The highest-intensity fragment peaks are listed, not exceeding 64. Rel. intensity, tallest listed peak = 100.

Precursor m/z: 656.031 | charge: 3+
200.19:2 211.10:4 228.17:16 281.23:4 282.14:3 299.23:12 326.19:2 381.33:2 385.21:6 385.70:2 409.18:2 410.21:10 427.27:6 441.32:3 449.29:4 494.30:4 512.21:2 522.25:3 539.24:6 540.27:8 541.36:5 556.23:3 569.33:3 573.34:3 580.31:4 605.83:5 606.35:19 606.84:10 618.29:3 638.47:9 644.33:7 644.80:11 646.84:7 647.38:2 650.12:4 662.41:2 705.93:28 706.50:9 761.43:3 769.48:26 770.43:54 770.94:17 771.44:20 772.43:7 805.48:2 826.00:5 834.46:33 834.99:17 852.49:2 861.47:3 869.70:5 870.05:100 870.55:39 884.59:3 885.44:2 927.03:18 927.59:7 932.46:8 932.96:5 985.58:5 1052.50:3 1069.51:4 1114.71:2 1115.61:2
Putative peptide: LNAQESIELAKPVIQQGK
Confidence: 99%
Formula: C86H148N24O28
Bond coverage: 10 of 17
Source protein: Clathrin heavy chain linker core motif domain-containing protein (AB1Y20_005213, A0AB34J3M4)
Species: Prymnesium parvum
Residues whose order the peaks leave open: E8-A10, P12-V13, I14-K18
Identified fragments: 870.05: y16++, 770.43: y14++, 834.46: y15++, 705.93: y13++, 769.48: y7+, 606.35: y11++, 927.03: y17++, 228.17: b2+, 299.23: b3+, 410.21: b4-NH3+, 427.27: b4+, 539.24: b5-NH3+, 211.10: b2-NH3+, 1069.51: b10+, 281.23: b3-H2O+, 556.23: b5+, 573.34: y5+, 200.19: a2+, 662.41: y12++

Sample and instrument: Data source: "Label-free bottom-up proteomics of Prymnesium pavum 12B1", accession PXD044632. The sample originates from Prymnesium parvum. Recorded for this sample: strain: 12B1; material: lyophilized cell pellet; extract: tryptic peptides (urea/SDS lysate). Enzyme: trypsin. MS/MS on Orbitrap Fusion, fragmentation by CID. Fragment m/z values are accurate only to about 0.5.